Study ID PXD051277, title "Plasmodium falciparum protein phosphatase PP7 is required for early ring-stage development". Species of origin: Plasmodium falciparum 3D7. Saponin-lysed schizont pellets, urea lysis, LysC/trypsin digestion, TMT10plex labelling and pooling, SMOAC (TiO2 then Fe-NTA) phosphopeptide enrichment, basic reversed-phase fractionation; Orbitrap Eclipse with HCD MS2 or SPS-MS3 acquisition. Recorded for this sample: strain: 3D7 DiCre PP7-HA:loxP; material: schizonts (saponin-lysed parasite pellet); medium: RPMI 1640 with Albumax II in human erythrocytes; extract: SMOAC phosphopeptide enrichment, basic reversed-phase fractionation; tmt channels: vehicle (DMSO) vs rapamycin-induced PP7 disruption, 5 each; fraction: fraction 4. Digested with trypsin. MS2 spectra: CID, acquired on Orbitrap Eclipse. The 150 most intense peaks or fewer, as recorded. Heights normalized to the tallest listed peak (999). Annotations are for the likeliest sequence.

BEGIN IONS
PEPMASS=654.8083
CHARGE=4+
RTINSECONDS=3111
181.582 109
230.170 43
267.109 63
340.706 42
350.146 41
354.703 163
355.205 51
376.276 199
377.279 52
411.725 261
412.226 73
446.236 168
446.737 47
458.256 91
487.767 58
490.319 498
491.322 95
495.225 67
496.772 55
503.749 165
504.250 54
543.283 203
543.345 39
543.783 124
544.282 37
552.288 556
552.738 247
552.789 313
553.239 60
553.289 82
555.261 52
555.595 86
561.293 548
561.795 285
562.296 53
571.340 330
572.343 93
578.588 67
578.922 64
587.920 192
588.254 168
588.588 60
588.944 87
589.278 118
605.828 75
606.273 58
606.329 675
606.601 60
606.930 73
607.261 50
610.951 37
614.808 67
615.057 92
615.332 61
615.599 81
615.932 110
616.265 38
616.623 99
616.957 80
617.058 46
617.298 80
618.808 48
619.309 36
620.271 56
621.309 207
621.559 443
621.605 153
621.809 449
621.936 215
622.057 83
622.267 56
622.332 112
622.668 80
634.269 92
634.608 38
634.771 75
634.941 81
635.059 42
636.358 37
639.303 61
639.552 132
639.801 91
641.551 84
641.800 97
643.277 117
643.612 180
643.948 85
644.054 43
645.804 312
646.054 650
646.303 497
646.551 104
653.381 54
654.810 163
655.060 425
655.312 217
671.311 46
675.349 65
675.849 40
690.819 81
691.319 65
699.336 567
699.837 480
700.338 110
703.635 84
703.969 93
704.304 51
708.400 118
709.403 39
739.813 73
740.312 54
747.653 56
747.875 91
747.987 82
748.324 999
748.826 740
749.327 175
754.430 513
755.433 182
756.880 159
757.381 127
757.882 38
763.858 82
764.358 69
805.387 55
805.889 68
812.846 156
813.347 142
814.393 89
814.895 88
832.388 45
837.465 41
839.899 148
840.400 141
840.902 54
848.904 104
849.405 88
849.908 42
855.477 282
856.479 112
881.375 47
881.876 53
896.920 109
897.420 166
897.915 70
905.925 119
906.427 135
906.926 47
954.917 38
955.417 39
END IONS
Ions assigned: y1 at 376.276, y2 at 490.319, y4 at 754.430, y5 at 855.477, y6++ at 496.772, y7++ at 561.293, y8++ at 618.808, y9++ at 675.349, y10++ at 756.880, y11++ at 814.393, y13++ at 954.917, b2 at 458.256, b3 at 571.340, b4 at 708.400, b4++ at 354.703, b5++ at 411.725, b6++ at 495.225, b7++ at 552.738, b8++ at 634.269, b10++ at 748.324, b11++ at 812.846, b12++ at 881.375, b12+++ at 587.920, b13+++ at 621.605, b16+++ at 747.653, y3-NH3 at 636.358, y5-H2O at 837.465, y6-H2O++ at 487.767, y7-H2O++ at 552.288, y10-H2O++ at 747.875, y11-H2O++ at 805.387, y12-H3PO4++ at 848.904, y13-H3PO4++ at 905.925, b6-H3PO4++ at 446.236, b7-H3PO4++ at 503.749, b10-H3PO4++ at 699.336, b10-NH3++ at 739.813, b11-H3PO4++ at 763.858, b12-H3PO4++ at 832.388, a3 at 543.345, p++++ at 654.810, int EH at 267.109, whole tag at 230.170, b4++ M+1 at 355.205, y1 M+1 at 377.279, b5++ M+1 at 412.226, b6-H3PO4++ M+1 at 446.737, y2 M+1 at 491.322, b7-H3PO4++ M+1 at 504.250, y7-H2O++ M+1 at 552.789, b7++ M+1 at 553.239, y7-H2O++ M+2 at 553.289, y7++ M+1 at 561.795, y7++ M+2 at 562.296, b3 M+1 at 572.343, b12+++ M+1 at 588.254, b12+++ M+2 at 588.588, y8++ M+1 at 619.309, b13+++ M+1 at 621.936, b13+++ M+2 at 622.267, b8++ M+1 at 634.771, p++++ M+1 at 655.060, p++++ M+2 at 655.312, y9++ M+1 at 675.849, b10-H3PO4++ M+1 at 699.837, b10-H3PO4++ M+2 at 700.338, b4 M+1 at 709.403, b10-NH3++ M+1 at 740.312, b16+++ M+1 at 747.987, b10++ M+1 at 748.826, b10++ M+2 at 749.327, y4 M+1 at 755.433, y10++ M+1 at 757.381, y10++ M+2 at 757.882, b11-H3PO4++ M+1 at 764.358, y11-H2O++ M+1 at 805.889, b11++ M+1 at 813.347, y11++ M+1 at 814.895, y12-H3PO4++ M+1 at 849.405, y12-H3PO4++ M+2 at 849.908, y5 M+1 at 856.479, b12++ M+1 at 881.876, y13-H3PO4++ M+1 at 906.427, y13-H3PO4++ M+2 at 906.926, y13++ M+1 at 955.417
Rank 1: [+229.1629]-NNIHNS[+79.9663]DYLDEHTTYNK[+229.1629] [secure]
Error: -0.7 ppm | Taxon: Plasmodium falciparum | Measured neutral mass: 2615.204 Da